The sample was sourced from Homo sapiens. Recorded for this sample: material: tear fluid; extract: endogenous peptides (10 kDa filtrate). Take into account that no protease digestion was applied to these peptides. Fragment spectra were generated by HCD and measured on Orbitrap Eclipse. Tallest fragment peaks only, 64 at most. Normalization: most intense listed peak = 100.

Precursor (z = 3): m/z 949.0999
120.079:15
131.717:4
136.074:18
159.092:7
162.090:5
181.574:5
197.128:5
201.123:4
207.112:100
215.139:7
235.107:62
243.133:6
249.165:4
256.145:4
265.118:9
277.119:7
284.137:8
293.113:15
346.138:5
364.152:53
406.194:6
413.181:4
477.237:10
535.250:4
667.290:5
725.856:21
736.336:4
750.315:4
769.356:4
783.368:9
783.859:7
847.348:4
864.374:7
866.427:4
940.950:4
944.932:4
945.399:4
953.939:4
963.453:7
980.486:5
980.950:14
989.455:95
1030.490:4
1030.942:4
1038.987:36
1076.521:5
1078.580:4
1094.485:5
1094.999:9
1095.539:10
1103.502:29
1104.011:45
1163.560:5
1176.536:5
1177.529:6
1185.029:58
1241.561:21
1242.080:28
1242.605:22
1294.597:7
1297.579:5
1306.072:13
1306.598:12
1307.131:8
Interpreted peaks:
750.315 → y6
864.374 → y7 +N
1076.521 → y9 +LV
1163.560 → y10 +S
1294.597 → y11 +M
725.856 → y12++ +R
783.368 → y13++ +D
989.455 → y16++ +PWE
1038.987 → y17++ +V
1103.502 → y18++ +E
1185.029 → y19++ +Y
1241.561 → y20++ +I
235.107 → b2 +SF
364.152 → b3 +E
477.237 → b4 +I
847.348 → y7-NH3
980.950 → y16-NH3++
1030.490 → y17-NH3++
1094.485 → y18-H2O++
1094.999 → y18-NH3++
1176.536 → y19-NH3++
1297.579 → y21-NH3++
346.138 → b3-H2O
207.112 → a2
197.128 → internal-VP
201.123 → internal-SL
215.139 → internal-EI-CO
243.133 → internal-EI
265.118 → internal-YE-CO
277.119 → internal-FE
293.113 → internal-YE
413.181 → internal-PWE
120.079 → immonium F
136.074 → immonium Y
159.092 → immonium W
1104.011 → y18++ isotope
Potential peptides:
- SFEIYEVPWEDRMSLVNSRC[+57.0215]QEA - 99%
Chemical formula: C123H185N33O41S2
Mass error: -2.4 ppm
Backbone bonds with an ion: 13 of 22
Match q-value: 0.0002
Protein's organism: Homo sapiens
Residues the ladder does not order: S1-F2, P8-E10, L15-V16, S18-A23